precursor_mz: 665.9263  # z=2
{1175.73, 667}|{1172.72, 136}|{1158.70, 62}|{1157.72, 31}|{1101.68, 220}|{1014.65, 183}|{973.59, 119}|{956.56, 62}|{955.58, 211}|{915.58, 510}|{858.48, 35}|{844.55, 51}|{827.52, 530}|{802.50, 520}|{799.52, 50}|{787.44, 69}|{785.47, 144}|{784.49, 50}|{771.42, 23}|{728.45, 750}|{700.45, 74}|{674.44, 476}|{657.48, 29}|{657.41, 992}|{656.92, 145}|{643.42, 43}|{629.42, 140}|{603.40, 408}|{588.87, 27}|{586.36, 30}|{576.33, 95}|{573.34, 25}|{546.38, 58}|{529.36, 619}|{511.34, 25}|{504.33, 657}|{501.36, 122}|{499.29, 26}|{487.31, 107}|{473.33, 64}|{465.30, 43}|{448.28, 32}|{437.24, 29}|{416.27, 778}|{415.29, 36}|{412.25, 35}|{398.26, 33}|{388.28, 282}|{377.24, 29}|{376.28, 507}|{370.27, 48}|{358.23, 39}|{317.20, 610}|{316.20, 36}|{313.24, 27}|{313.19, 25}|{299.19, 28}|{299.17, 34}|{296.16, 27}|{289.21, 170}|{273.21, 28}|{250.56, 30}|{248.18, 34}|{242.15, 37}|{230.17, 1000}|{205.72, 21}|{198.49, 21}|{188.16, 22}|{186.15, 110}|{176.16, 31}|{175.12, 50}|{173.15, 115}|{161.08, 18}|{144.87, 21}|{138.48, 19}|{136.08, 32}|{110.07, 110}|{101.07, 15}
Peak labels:
376.28 → y1 +K(+229.16)
504.33 → y2 +Q
603.40 → y3 +V
674.44 → y4 +A
802.50 → y5 +Q
915.58 → y6 +I
1014.65 → y7 +V
317.20 → b1 +(+229.16)-S
416.27 → b2 +V
529.36 → b3 +I
657.41 → b4 +Q
728.45 → b5 +A
827.52 → b6 +V
955.58 → b7 +Q
487.31 → y2-NH3
785.47 → y5-NH3
398.26 → b2-H2O
511.34 → b3-H2O
289.21 → a1
388.28 → a2
501.36 → a3
629.42 → a4
700.45 → a5
799.52 → a6
656.92 → precursor-H2O++
242.15 → int IQ
299.17 → int QAV
313.19 → int IQA
412.25 → int VIQA
101.07 → imm(Q)
230.17 → tag ion
Best match: (+229.16)-SVIQAVQK(+229.16)
Confidence: 0.50
Other possibilities: (+229.16)-SVLQAVQK(+229.16) (prob. 0.50)
Leucine and isoleucine cannot be told apart here.
Neutral mass: 1329.838 Da

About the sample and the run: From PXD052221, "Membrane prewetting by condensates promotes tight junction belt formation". The sample was prepared from Canis lupus familiaris. The sample: strain: MDCK-II. Proteolysis was carried out with trypsin. Note that the instrument was Orbitrap Fusion Lumos.